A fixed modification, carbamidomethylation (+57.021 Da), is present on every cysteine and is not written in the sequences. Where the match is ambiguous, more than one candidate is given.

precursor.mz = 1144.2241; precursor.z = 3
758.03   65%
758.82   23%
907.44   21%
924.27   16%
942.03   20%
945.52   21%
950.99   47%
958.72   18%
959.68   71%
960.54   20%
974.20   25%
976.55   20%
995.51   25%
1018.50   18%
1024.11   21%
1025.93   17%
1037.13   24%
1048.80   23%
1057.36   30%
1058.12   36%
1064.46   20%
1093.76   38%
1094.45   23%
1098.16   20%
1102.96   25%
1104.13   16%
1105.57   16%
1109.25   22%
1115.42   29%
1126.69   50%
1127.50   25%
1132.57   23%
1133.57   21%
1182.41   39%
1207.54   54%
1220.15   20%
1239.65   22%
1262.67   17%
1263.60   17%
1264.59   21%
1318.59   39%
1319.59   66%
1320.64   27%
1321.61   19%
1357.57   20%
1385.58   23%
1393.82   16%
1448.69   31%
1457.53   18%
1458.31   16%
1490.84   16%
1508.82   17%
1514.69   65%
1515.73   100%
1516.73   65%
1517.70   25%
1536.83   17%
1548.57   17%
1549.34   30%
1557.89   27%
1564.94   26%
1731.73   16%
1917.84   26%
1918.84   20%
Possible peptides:
1. FRPSSAFNSPFFTTNSGAPVWNNNASLTVGSR - probable, 90%
Mods: none
Calculated monoisotopic mass: 3429.6491 Da
Explained intensity: 31%
Backbone bonds with an ion: 9 of 31
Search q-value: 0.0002
Observed mass: 3429.650 Da
Order not shown by the fragments: F1-P3, S4-F7, S9-F12, T13-A18, P19-V20, N24-R32
Labelled peaks:
1515.73  y29(2+)
1319.59  y25(2+)
758.03  y14(2+)
1514.69  y14
1207.54  b22(2+)
1318.59  y12
1057.36  b20(2+)
1132.57  y11
1385.58  b12
907.44  b8
1264.59  b23(2+)
976.55  b9-18
1018.50  y10
1262.67  y24(2+)

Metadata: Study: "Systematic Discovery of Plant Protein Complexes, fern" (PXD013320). The sample was obtained from Ceratopteris richardii. The sample: run type: fraction series; material: frond extract; extract: native extract, size exclusion chromatography. The proteins had been digested by trypsin. The instrument was Orbitrap Fusion. MS2 resolution: low (0.5 m/z tolerance).